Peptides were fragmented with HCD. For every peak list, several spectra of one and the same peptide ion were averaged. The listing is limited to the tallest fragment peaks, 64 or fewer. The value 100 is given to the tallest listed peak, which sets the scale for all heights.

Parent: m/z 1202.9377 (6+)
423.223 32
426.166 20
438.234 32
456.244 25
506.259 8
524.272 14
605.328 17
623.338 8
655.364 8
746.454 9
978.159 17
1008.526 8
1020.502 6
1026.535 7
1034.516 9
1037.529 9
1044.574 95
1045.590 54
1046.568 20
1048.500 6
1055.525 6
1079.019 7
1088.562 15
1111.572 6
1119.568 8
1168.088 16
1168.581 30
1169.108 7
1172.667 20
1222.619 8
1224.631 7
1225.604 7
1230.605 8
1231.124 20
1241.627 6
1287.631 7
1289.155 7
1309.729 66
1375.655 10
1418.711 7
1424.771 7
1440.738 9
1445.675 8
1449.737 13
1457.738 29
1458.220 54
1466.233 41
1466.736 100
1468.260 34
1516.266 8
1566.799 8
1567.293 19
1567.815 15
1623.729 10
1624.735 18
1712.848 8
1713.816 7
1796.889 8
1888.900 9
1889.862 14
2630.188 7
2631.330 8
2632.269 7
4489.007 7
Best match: DYFPEPVTVSWNSGALTSGVHTFPAVLQSSGLYSLSSVVTVPSSSLGTQTYIC(+57.02)NVN(+0.98)HKPSNTKVDKR
Probability: 55%
Alternatives: nothing close
Peaks accounted for: 746.454 (y6), 1044.574 (y9), 1172.667 (y10), 1309.729 (y11), 655.364 (y11(2+)), 1424.771 (y12), 1037.529 (y17(2+)), 1231.124 (y21(2+)), 1287.631 (y22(2+)), 1466.736 (y26(2+)), 978.159 (y26(3+)), 1516.266 (y27(2+)), 1566.799 (y28(2+)), 2631.330 (y49(2+)), 426.166 (b3), 1048.500 (b9), 1079.019 (y18-18(2+)), 1222.619 (y21-17(2+)), 1457.738 (y26-18(2+)), 1458.220 (y26-17(2+)), 1889.862 (b36-17(2+)), 1020.502 (a9), 423.223 (int(PEPV)), 506.259 (int(QTYI)), 524.272 (int(PEPVT)), 623.338 (int(PEPVTV)), 1045.590 (y9 isotope), 1567.293 (y28(2+) isotope), 1567.815 (y28(2+) 2nd isotope)